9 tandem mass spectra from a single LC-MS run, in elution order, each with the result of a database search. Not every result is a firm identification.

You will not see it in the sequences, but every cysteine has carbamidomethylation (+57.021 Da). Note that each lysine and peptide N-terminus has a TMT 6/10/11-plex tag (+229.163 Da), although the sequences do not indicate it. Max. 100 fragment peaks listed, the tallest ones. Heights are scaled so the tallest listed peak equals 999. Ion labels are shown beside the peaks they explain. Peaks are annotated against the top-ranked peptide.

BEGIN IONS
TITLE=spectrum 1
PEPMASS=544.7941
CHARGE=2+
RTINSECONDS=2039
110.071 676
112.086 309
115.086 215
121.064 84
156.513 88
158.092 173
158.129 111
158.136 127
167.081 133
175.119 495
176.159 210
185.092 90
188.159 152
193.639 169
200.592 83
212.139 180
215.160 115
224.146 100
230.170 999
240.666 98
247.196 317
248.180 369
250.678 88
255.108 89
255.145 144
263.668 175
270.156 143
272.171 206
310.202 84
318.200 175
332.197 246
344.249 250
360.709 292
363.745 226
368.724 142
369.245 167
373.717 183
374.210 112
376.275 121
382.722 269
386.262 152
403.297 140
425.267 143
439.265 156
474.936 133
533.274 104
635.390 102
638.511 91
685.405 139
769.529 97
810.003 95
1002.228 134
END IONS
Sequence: unassigned

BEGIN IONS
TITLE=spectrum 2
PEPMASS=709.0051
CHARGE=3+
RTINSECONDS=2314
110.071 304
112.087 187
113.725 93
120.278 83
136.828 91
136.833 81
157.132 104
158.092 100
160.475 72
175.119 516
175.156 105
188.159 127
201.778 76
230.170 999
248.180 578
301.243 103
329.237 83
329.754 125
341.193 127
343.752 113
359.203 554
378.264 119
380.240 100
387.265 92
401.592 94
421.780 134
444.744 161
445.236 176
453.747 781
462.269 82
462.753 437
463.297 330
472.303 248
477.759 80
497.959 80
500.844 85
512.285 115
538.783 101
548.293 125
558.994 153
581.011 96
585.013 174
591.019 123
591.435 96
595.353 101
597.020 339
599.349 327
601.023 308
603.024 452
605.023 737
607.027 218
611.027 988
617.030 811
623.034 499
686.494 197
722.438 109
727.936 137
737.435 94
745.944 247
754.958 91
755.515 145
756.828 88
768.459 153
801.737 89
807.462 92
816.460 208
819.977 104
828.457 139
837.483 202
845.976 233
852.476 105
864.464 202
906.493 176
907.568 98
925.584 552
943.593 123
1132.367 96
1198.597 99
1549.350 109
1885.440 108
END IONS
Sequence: unidentified

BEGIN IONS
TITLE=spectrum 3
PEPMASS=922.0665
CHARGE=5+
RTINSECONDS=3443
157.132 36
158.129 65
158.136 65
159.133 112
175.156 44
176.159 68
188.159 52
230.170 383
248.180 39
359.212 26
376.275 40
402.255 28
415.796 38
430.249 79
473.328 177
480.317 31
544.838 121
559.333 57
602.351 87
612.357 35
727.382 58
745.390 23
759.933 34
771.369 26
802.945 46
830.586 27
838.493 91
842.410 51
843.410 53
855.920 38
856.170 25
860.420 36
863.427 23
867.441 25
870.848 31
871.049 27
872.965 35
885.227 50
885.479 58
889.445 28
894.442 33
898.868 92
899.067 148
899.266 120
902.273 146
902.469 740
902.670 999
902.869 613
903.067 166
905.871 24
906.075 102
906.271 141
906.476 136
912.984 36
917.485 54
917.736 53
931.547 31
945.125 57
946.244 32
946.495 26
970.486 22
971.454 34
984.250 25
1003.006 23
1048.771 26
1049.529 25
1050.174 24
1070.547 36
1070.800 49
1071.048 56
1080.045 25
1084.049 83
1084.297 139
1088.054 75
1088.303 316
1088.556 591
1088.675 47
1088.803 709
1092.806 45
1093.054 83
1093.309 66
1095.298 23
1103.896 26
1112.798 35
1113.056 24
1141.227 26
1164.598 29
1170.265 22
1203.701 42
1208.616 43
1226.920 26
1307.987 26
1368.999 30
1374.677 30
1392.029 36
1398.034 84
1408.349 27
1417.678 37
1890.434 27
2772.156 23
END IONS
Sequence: not identified

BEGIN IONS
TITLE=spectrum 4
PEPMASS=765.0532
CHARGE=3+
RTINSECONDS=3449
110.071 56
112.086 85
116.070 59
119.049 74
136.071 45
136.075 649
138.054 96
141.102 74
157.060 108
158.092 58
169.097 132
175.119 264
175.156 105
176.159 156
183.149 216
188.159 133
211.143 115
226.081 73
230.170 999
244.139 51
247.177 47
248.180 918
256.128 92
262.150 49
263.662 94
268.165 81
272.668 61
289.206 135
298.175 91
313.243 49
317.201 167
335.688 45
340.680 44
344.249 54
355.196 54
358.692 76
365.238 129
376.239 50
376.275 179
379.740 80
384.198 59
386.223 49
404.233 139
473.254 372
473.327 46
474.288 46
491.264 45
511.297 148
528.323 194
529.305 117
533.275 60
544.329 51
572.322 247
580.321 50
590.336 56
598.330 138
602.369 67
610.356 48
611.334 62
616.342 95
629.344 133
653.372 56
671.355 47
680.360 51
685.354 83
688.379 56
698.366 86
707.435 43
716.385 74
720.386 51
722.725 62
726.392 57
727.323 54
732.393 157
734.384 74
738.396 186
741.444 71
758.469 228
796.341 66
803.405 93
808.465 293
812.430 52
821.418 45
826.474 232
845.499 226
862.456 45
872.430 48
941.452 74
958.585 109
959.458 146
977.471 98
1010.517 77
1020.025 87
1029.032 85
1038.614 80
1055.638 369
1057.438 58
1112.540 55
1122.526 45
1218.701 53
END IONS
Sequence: no confident match

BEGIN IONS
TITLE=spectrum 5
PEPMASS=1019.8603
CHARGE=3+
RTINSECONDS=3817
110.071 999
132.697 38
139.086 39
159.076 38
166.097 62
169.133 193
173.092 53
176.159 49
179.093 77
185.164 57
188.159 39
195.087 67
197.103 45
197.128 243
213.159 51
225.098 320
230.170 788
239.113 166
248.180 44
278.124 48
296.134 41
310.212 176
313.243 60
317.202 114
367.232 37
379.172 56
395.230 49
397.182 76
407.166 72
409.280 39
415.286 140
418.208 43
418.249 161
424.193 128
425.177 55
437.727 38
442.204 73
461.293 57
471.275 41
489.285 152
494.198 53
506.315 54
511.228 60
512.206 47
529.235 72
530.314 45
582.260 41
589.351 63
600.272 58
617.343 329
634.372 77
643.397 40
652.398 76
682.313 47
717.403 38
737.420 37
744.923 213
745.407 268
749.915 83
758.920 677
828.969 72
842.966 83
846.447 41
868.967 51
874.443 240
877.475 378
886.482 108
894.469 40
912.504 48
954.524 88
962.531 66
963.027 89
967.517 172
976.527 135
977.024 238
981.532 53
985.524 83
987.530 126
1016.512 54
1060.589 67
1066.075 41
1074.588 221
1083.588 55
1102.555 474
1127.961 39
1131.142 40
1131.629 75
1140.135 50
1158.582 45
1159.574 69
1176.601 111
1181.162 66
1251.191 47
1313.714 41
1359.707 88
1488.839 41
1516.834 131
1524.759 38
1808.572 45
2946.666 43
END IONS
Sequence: unidentified

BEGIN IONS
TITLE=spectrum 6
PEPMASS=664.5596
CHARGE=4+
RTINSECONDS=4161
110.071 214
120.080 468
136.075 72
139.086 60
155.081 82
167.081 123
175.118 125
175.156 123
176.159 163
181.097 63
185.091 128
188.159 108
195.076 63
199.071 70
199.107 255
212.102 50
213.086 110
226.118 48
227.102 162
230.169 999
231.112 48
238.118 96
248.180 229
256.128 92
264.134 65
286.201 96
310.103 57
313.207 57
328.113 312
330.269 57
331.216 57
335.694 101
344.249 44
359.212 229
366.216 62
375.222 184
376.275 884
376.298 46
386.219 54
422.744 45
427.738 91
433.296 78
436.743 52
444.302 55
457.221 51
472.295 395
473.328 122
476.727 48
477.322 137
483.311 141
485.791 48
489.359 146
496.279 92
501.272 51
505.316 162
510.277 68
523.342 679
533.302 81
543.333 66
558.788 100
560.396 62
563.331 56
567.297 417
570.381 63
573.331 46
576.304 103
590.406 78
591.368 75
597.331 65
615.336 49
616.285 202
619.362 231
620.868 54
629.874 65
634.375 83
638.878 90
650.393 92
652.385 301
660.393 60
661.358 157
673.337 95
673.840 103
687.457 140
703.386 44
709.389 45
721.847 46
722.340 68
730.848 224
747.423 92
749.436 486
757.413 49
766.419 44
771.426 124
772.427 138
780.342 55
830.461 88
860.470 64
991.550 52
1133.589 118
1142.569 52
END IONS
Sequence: no confident match

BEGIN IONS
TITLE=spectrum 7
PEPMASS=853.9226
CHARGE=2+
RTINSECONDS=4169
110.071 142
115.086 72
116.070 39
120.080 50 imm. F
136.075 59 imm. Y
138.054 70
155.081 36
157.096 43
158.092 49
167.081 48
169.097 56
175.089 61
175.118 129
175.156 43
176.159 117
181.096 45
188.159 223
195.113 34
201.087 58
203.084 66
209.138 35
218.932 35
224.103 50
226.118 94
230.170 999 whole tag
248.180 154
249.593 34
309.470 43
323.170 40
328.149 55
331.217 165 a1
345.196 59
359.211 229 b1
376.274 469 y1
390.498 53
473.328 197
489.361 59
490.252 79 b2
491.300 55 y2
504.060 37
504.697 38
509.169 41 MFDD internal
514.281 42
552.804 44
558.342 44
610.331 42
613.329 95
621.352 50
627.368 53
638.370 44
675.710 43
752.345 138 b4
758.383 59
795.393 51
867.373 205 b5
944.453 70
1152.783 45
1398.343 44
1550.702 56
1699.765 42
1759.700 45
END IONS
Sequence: EMFDDVSYDK
Chance of being right: 90%
Error: +1.9 ppm
Backbone bonds with an ion: 6 of 9
Protein: Endoplasmic reticulum aminopeptidase 1 (ERAP1, Q9NZ08)
Position in protein: 431-440
Species: Homo sapiens

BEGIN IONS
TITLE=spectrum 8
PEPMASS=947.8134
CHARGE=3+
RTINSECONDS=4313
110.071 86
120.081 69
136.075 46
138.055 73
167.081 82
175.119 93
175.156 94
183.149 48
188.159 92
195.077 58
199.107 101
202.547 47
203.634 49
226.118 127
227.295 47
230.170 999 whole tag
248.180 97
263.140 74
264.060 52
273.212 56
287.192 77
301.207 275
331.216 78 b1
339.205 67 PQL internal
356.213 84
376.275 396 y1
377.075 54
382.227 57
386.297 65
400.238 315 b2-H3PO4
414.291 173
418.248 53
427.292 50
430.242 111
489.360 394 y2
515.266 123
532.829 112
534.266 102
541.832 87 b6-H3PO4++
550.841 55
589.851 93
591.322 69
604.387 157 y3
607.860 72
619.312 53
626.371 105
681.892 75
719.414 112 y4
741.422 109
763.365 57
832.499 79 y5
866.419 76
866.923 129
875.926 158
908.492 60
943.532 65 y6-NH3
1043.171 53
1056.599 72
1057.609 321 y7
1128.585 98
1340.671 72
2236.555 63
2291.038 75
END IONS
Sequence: TS[Phospho]PLKDNPS[Phospho]PEPQLDDIK
Chance of being right: 98%
Error: -1.2 ppm
Backbone bonds with an ion: 7 of 17
Protein: ELL-associated factor 1 (EAF1, Q96JC9)
Position in protein: 157-174
Species: Homo sapiens

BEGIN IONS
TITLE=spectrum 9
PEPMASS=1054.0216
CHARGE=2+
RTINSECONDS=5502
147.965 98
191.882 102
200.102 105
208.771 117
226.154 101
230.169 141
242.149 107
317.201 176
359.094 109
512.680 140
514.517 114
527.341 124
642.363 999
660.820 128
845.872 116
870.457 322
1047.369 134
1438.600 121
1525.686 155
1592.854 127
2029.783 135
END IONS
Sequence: no reliable match

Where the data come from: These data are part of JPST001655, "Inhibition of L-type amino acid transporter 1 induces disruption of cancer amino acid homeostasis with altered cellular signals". Origin (species): Homo sapiens. Recorded for this sample: material: biliary tract cancer cells; strain: KKU-100; time: 30 min; extract: Fe(III)-IMAC phosphopeptide enrichment. Enzymatic digestion was performed using trypsin. Instrument: Q Exactive.